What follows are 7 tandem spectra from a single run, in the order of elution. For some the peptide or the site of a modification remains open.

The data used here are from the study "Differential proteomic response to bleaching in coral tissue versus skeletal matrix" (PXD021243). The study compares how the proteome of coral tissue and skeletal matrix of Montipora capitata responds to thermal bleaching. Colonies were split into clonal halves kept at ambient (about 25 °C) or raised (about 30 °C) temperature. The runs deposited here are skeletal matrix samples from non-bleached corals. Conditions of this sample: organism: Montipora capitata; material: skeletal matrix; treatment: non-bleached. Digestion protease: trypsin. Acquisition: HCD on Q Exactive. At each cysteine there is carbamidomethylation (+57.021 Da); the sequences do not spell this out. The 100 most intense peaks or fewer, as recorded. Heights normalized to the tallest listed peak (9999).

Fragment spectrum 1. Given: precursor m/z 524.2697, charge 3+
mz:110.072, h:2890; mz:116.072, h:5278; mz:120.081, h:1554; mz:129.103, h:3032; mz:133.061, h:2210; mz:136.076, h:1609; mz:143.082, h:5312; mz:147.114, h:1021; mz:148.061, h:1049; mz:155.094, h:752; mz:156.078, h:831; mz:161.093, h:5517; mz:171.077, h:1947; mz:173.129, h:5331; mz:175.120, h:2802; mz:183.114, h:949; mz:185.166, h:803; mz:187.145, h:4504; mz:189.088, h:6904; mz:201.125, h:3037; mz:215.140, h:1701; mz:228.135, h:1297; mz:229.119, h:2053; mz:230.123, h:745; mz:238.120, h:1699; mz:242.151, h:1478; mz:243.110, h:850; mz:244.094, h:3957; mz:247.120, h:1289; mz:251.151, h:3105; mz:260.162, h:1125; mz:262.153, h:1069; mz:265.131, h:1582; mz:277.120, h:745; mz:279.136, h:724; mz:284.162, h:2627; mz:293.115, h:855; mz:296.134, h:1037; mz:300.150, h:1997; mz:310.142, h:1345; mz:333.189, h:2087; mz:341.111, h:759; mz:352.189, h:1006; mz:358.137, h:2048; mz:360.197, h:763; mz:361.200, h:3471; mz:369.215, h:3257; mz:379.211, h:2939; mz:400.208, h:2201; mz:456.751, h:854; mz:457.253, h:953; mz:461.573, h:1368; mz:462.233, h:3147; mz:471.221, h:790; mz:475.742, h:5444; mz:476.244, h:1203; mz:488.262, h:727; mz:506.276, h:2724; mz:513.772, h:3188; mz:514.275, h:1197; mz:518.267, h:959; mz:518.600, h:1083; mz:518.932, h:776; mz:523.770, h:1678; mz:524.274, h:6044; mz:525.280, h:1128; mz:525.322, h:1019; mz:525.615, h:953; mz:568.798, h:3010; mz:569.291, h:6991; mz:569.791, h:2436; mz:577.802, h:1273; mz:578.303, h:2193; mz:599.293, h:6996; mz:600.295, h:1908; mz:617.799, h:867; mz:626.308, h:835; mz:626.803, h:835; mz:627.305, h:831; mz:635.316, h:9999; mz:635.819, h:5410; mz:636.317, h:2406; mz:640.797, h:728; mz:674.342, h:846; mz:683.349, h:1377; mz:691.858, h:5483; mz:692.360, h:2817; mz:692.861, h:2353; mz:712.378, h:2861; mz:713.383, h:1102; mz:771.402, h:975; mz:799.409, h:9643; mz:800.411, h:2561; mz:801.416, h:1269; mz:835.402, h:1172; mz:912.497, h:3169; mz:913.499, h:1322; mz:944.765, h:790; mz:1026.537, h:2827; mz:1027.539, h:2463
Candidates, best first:
* STLDQNLSLHEASR [99%]
Assigned peaks:
- 110.072: immonium H
- 161.093: a2
- 171.077: b2-H2O
- 173.129: int LS-CO
- 175.120: y1
- 183.114: int LS-H2O
- 187.145: int TL-CO
- 189.088: b2
- 201.125: int LS
- 215.140: int TL
- 228.135: int NL
- 229.119: int LD
- 230.123: int LD isotope
- 243.110: int QN
- 244.094: int DQ
- 251.151: int LH
- 262.153: y2
- 284.162: b3-H2O
- 300.150: y5++
- 333.189: y3
- 358.137: int DQN
- 400.208: y7++
- 456.751: y8++
- 457.253: y8++ isotope
- 461.573: y12+++
- 462.233: y4
- 471.221: int LDQN
- 513.772: y9++
- 514.275: y9++ isotope
- 518.267: p-H2O+++
- 518.600: p-H2O+++ isotope
- 518.932: p-H2O+++ 2nd isotope
- 568.798: y10-H2O++
- 569.291: y10-NH3++
- 569.791: y10-NH3++ isotope
- 577.802: y10++
- 599.293: y5
- 600.295: y5 isotope
- 626.308: y11-H2O++
- 635.316: y11++
- 635.819: y11++ isotope
- 636.317: y11++ 2nd isotope
- 683.349: y12-NH3++
- 691.858: y12++
- 692.360: y12++ isotope
- 692.861: y12++ 2nd isotope
- 712.378: y6
- 713.383: y6 isotope
- 799.409: y7
- 800.411: y7 isotope
- 801.416: y7 2nd isotope
- 912.497: y8
- 913.499: y8 isotope
- 1026.537: y9
- 1027.539: y9 isotope

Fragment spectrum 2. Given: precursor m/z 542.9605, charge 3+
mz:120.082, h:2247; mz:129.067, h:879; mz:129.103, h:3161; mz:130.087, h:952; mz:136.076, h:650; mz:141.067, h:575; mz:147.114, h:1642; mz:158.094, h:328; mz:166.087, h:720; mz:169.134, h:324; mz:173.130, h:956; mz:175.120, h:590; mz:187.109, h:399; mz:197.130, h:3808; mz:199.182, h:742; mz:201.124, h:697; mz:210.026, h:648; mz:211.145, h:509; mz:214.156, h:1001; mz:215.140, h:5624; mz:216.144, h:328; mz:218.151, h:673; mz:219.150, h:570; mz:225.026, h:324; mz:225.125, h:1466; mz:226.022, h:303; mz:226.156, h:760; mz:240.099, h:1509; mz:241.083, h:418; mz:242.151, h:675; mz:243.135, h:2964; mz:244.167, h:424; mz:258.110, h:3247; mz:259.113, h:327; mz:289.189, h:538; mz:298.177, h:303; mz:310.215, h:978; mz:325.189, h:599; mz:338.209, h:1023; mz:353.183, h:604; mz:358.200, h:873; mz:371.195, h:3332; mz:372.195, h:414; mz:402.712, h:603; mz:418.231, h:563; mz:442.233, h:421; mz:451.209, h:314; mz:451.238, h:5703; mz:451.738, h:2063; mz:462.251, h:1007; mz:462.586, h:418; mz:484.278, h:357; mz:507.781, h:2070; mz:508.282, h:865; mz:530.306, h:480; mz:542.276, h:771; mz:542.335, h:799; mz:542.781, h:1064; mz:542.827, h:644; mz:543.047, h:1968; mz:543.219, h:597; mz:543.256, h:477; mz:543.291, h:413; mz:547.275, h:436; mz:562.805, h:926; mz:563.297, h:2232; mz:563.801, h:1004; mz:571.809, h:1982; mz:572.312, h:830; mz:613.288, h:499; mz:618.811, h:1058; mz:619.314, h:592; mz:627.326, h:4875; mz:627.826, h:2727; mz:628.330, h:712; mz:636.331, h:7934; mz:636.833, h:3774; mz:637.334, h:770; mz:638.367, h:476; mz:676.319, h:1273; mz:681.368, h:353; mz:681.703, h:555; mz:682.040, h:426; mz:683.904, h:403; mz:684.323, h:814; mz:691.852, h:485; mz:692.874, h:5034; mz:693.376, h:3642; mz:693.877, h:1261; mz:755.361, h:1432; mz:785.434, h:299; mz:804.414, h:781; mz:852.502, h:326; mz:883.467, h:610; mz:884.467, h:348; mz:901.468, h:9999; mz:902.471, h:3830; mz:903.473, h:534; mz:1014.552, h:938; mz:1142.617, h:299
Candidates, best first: no reliable match

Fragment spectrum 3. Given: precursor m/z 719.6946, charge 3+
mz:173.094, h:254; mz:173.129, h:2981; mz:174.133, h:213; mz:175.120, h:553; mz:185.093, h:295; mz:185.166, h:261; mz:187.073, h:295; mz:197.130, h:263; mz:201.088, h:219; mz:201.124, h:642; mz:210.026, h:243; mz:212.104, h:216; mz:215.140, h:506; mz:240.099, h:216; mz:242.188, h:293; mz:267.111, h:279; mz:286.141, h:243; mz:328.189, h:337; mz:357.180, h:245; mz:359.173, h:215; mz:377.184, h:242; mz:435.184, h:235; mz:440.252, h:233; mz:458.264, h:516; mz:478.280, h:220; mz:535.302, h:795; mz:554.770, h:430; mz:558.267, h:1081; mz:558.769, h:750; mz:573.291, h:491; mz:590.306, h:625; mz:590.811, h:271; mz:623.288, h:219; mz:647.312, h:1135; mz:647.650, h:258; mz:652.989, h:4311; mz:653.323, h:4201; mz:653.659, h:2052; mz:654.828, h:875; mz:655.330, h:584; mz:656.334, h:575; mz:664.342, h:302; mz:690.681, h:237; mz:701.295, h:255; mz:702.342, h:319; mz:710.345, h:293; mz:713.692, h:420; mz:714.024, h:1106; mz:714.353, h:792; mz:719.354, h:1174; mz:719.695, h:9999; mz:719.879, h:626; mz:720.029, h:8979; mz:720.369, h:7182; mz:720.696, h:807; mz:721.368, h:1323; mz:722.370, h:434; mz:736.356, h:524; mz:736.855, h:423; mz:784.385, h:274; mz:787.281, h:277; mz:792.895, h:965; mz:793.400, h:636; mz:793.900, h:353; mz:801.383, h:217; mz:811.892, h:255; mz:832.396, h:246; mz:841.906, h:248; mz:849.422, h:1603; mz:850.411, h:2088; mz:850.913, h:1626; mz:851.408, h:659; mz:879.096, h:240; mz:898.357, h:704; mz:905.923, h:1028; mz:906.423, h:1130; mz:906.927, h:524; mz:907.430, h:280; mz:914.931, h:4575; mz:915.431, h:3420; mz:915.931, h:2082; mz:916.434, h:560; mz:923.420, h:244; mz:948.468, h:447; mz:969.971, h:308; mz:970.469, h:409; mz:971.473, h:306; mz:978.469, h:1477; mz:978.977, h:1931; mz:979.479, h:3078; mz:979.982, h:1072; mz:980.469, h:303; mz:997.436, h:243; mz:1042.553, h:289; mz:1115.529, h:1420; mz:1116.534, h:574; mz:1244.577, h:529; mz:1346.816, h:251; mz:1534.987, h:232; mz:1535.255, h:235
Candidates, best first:
* SLKEDLNLEHEQGEGGFVR [99%]
Assigned peaks:
- 173.129: a2
- 174.133: a2 isotope
- 175.120: y1
- 187.073: int GE
- 201.124: b2
- 242.188: int LK
- 267.111: int EH
- 357.180: int NLE
- 440.252: b4-H2O
- 458.264: b4
- 478.280: y4
- 535.302: y5
- 558.267: y10++
- 558.769: y10++ isotope
- 573.291: b5
- 590.306: b10++
- 590.811: b10++ isotope
- 647.312: y6-NH3
- 652.989: y17+++
- 653.323: y17+++ isotope
- 653.659: y17+++ 2nd isotope
- 654.828: b11++
- 655.330: b11++ isotope
- 664.342: y6
- 690.681: y18+++
- 710.345: b12-NH3++
- 713.692: p-H2O+++
- 714.024: p-NH3+++
- 714.353: p-NH3+++ isotope
- 719.695: p+++
- 720.029: p+++ isotope
- 720.369: p+++ 2nd isotope
- 736.356: y13++
- 736.855: y13++ isotope
- 784.385: y14-NH3++
- 792.895: y14++
- 793.400: y14++ isotope
- 793.900: y14++ 2nd isotope
- 811.892: b14++
- 832.396: y8-NH3
- 849.422: y8
- 850.411: y15++
- 850.913: y15++ isotope
- 851.408: y15++ 2nd isotope
- 905.923: y16-H2O++
- 906.423: y16-H2O++ isotope
- 906.927: y16-H2O++ 2nd isotope
- 907.430: y16-H2O++ 3rd isotope
- 914.931: y16++
- 915.431: y16++ isotope
- 915.931: y16++ 2nd isotope
- 916.434: y16++ 3rd isotope
- 969.971: y17-H2O++
- 970.469: y17-NH3++
- 978.469: y9
- 978.977: y17++
- 979.479: y17++ isotope
- 979.982: y17++ 2nd isotope
- 1042.553: b9
- 1115.529: y10
- 1116.534: y10 isotope
- 1244.577: y11

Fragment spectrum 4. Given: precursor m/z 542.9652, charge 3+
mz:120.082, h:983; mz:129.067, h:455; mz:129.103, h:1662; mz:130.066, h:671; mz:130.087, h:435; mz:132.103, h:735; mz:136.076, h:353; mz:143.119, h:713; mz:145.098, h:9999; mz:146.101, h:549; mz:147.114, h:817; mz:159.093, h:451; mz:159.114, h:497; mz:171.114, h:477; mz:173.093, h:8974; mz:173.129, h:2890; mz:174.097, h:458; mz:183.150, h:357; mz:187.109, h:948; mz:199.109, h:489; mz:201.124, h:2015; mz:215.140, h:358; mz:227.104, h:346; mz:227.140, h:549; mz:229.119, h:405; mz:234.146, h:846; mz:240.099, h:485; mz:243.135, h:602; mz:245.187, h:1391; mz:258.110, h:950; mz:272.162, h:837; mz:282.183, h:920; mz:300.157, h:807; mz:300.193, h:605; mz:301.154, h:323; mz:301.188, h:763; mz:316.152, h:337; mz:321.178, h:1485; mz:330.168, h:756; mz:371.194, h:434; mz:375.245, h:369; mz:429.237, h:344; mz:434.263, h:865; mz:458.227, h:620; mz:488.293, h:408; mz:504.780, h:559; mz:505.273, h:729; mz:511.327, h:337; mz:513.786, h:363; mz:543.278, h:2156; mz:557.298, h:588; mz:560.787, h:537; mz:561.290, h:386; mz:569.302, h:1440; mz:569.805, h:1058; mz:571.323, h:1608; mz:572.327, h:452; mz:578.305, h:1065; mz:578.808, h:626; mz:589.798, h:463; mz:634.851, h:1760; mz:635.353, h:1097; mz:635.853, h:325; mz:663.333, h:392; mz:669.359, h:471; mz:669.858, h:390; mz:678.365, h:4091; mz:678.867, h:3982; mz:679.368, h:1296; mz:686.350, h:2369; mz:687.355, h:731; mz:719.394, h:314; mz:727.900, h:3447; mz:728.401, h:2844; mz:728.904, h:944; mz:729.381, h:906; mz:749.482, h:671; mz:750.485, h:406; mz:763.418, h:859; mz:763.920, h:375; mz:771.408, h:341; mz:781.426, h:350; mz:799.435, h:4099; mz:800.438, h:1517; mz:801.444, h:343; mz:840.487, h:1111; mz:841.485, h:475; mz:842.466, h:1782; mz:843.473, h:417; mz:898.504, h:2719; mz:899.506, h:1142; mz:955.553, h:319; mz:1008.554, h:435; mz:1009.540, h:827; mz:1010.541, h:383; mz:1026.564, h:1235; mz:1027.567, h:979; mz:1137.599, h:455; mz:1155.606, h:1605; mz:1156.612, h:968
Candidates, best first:
* TAVSLEQVLDHLSSK [99%]
Assigned peaks:
- 129.103: y1-H2O
- 130.087: y1-NH3
- 143.119: int AV-CO
- 145.098: a2
- 146.101: a2 isotope
- 147.114: y1
- 159.114: int VS-CO
- 171.114: int AV
- 173.093: b2
- 173.129: int SL-CO
- 174.097: b2 isotope
- 187.109: int VS
- 201.124: int SL
- 215.140: int LE-CO
- 229.119: int LD
- 234.146: y2
- 240.099: int EQ-H2O
- 243.135: int LE
- 258.110: int EQ
- 272.162: b3
- 282.183: int VSL-H2O
- 300.193: int VSL
- 321.178: y3
- 330.168: int SLE
- 371.194: int LEQ
- 429.237: int VSLE
- 434.263: y4
- 458.227: int SLEQ
- 504.780: y9-H2O++
- 505.273: y9-NH3++
- 513.786: y9++
- 569.302: y10-H2O++
- 569.805: y10-H2O++ isotope
- 571.323: y5
- 572.327: y5 isotope
- 578.305: y10++
- 578.808: y10++ isotope
- 634.851: y11++
- 635.353: y11++ isotope
- 635.853: y11++ 2nd isotope
- 669.359: y12-H2O++
- 669.858: y12-H2O++ isotope
- 678.365: y12++
- 678.867: y12++ isotope
- 679.368: y12++ 2nd isotope
- 686.350: y6
- 687.355: y6 isotope
- 719.394: y13-NH3++
- 727.900: y13++
- 728.401: y13++ isotope
- 728.904: y13++ 2nd isotope
- 729.381: b7
- 763.418: y14++
- 763.920: y14++ isotope
- 781.426: y7-H2O
- 799.435: y7
- 800.438: y7 isotope
- 801.444: y7 2nd isotope
- 898.504: y8
- 899.506: y8 isotope
- 1008.554: y9-H2O
- 1009.540: y9-NH3
- 1010.541: y9-NH3 isotope
- 1026.564: y9
- 1027.567: y9 isotope
- 1137.599: y10-H2O
- 1155.606: y10
- 1156.612: y10 isotope

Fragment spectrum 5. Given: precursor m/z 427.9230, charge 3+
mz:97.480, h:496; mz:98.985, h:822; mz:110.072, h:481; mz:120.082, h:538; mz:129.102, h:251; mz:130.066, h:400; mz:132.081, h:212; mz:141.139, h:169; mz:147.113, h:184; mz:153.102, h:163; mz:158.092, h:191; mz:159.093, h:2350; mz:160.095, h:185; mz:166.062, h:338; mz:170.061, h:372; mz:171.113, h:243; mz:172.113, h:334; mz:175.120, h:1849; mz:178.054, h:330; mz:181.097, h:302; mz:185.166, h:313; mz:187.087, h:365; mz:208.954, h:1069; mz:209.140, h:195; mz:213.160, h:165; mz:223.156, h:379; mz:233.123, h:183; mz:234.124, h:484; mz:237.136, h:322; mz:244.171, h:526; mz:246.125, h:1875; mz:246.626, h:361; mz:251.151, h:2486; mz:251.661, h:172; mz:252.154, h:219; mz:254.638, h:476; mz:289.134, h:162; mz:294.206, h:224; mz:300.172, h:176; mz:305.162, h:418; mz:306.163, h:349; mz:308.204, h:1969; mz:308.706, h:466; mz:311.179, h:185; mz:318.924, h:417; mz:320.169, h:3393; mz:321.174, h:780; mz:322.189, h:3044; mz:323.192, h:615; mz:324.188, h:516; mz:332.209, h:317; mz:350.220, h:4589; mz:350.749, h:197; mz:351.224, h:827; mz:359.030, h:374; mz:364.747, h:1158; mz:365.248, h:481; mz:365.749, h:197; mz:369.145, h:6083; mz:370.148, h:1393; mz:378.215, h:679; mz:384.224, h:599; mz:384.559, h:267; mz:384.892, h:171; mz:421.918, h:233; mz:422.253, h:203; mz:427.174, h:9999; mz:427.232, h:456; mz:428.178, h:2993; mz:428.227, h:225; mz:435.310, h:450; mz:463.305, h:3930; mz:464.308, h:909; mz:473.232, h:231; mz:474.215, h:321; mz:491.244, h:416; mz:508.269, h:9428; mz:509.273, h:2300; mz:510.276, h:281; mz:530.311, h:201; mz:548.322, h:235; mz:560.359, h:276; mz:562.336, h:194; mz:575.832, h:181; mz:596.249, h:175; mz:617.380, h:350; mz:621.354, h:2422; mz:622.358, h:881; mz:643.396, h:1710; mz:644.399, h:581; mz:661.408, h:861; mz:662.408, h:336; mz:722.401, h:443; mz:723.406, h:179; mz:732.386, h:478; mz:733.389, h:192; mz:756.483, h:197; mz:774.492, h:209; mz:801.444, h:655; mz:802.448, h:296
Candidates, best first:
* LHVLPTLWFR [98%]
Assigned peaks:
- 110.072: immonium H
- 120.082: immonium F
- 158.092: y1-NH3
- 159.093: immonium W
- 160.095: immonium W isotope
- 175.120: y1
- 185.166: int VL-CO
- 209.140: int HV-CO
- 213.160: int VL
- 223.156: a2
- 237.136: int HV
- 246.125: y3-NH3++
- 246.626: y3-NH3++ isotope
- 251.151: b2
- 252.154: b2 isotope
- 254.638: y3++
- 300.172: int LW
- 305.162: y2-NH3
- 311.179: y4++
- 322.189: y2
- 323.192: y2 isotope
- 332.209: b3-H2O
- 350.220: b3
- 351.224: b3 isotope
- 421.918: p-H2O+++
- 422.253: p-H2O+++ isotope
- 435.310: a4
- 463.305: b4
- 464.308: b4 isotope
- 491.244: y3-NH3
- 508.269: y3
- 509.273: y3 isotope
- 510.276: y3 2nd isotope
- 560.359: b5
- 575.832: y9-H2O++
- 621.354: y4
- 622.358: y4 isotope
- 643.396: b6-H2O
- 644.399: b6-H2O isotope
- 661.408: b6
- 662.408: b6 isotope
- 722.401: y5
- 723.406: y5 isotope
- 756.483: b7-H2O
- 774.492: b7
- 801.444: y6-H2O
- 802.448: y6-H2O isotope

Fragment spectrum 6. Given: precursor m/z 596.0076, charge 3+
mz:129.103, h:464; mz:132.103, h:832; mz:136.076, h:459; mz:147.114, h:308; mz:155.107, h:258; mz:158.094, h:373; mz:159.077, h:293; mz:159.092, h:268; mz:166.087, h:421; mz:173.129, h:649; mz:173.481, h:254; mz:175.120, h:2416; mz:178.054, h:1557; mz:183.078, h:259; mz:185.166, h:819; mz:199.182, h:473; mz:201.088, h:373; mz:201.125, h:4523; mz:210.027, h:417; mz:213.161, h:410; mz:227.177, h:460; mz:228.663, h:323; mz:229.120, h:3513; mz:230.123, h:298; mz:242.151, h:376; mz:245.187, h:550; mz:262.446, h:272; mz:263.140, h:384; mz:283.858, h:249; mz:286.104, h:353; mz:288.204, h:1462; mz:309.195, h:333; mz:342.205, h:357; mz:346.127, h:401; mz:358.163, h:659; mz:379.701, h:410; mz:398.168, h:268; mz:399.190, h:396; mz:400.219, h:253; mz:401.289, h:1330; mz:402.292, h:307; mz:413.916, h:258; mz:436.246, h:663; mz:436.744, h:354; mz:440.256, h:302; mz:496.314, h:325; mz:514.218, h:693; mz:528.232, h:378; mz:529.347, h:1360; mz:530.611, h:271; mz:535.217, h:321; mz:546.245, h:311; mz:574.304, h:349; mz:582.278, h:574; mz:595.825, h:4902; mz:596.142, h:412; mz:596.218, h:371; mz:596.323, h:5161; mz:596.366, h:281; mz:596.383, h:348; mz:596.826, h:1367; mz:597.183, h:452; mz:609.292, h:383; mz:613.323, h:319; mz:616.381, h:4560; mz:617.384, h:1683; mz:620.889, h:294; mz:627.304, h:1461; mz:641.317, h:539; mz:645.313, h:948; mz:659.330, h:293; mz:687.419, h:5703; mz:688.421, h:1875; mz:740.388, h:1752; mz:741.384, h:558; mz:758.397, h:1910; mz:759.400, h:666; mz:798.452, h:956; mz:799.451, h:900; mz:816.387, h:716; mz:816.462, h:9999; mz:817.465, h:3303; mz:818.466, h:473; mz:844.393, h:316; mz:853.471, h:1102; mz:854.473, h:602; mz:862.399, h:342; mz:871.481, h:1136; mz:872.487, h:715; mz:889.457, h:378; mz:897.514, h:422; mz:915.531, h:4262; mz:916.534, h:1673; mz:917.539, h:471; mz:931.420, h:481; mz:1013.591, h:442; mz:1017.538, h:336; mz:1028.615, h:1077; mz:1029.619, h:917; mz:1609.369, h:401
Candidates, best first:
* VEESSILLVEASQILR [99%]
Assigned peaks:
- 158.094: y1-NH3
- 159.077: int AS
- 175.120: y1
- 183.078: int EA-H2O
- 185.166: int LV-CO
- 199.182: int IL-CO
- 201.088: int EA
- 201.125: a2
- 213.161: int LV
- 227.177: int IL
- 229.120: b2
- 230.123: b2 isotope
- 242.151: int QI
- 288.204: y2
- 342.205: int LVE
- 346.127: int EES
- 358.163: b3
- 400.219: y7-NH3++
- 401.289: y3
- 402.292: y3 isotope
- 514.218: b5-H2O
- 529.347: y4
- 616.381: y5
- 617.384: y5 isotope
- 627.304: b6-H2O
- 645.313: b6
- 687.419: y6
- 688.421: y6 isotope
- 740.388: b7-H2O
- 741.384: b7-H2O isotope
- 758.397: b7
- 759.400: b7 isotope
- 798.452: y7-H2O
- 799.451: y7-H2O isotope
- 816.462: y7
- 817.465: y7 isotope
- 818.466: y7 2nd isotope
- 853.471: b8-H2O
- 854.473: b8-H2O isotope
- 871.481: b8
- 872.487: b8 isotope
- 897.514: y8-H2O
- 915.531: y8
- 916.534: y8 isotope
- 917.539: y8 2nd isotope
- 1028.615: y9
- 1029.619: y9 isotope

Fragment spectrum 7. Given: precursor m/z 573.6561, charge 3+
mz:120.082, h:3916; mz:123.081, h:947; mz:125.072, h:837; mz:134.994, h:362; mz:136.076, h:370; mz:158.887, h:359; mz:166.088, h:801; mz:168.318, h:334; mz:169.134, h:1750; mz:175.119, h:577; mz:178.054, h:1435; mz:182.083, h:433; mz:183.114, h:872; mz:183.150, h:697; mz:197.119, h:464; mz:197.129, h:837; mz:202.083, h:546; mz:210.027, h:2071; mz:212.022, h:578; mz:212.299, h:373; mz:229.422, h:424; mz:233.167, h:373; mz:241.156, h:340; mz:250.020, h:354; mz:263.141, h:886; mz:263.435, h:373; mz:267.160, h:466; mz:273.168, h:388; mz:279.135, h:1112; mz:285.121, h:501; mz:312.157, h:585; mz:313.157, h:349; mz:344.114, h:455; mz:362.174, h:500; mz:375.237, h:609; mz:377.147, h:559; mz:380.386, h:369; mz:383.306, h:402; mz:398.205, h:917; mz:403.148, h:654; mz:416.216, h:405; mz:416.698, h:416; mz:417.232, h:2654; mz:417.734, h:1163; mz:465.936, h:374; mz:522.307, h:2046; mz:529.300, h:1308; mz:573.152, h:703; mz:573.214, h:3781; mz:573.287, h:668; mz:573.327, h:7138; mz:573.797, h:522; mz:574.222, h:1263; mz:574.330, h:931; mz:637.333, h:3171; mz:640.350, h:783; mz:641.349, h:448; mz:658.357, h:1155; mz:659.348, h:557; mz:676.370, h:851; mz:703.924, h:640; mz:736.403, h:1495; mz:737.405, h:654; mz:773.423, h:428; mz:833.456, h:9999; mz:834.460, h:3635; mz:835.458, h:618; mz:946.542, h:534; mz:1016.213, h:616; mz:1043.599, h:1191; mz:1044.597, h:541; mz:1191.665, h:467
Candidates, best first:
* NSTIIFPLPVDFLSR [99%]
Assigned peaks:
- 120.082: immonium F
- 169.134: int PV-CO
- 175.119: y1
- 197.129: int PV
- 202.083: b2
- 285.121: b3-H2O
- 312.157: int PVD
- 362.174: int VDF
- 375.237: y3
- 398.205: b4-H2O
- 416.216: b4
- 417.232: y7++
- 417.734: y7++ isotope
- 522.307: y4
- 529.300: b5
- 637.333: y5
- 658.357: b6-H2O
- 659.348: b6-NH3
- 676.370: b6
- 736.403: y6
- 737.405: y6 isotope
- 773.423: b7
- 833.456: y7
- 834.460: y7 isotope
- 835.458: y7 2nd isotope
- 946.542: y8
- 1043.599: y9
- 1044.597: y9 isotope